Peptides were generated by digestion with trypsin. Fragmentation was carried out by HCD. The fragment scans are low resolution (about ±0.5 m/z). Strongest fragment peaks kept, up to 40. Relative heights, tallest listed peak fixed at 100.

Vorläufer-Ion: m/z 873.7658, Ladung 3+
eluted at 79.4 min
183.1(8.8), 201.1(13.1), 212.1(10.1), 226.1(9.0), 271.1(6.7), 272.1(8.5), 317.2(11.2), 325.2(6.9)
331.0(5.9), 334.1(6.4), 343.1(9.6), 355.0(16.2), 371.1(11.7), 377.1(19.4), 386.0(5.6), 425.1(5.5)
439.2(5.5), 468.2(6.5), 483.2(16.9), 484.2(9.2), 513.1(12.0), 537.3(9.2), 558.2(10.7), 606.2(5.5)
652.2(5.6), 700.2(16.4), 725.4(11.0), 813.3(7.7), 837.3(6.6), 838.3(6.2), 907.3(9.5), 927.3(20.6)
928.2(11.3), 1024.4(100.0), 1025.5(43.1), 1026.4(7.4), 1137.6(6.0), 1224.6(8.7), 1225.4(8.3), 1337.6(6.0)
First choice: GAVGC[Carbamidomethyl]IPLC[Carbamidomethyl]PQELSLPNLGC[Carbamidomethyl]PNPR, probability 99%
Formula: C111H183N33O34S3; Calculated monoisotopic mass: 2618.2767 Da; Error: -0.4 ppm; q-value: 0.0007; Cleavage: one end was not made by the enzyme
Annotation: 272.1 is y2+; 483.2 is y4+; 700.2 is y6+; 813.3 is y7+; 927.3 is y8+; 1024.4 is y9+; 1137.6 is y10+; 1224.6 is y11+; 1337.6 is y12+; 558.2 is b6+; 837.3 is y15-H2O++; 513.1 is b10++ or y9++; 725.4 is y13-NH3++ or y13-H2O++; 928.2 is y8+ isotope; 1225.4 is y11+ isotope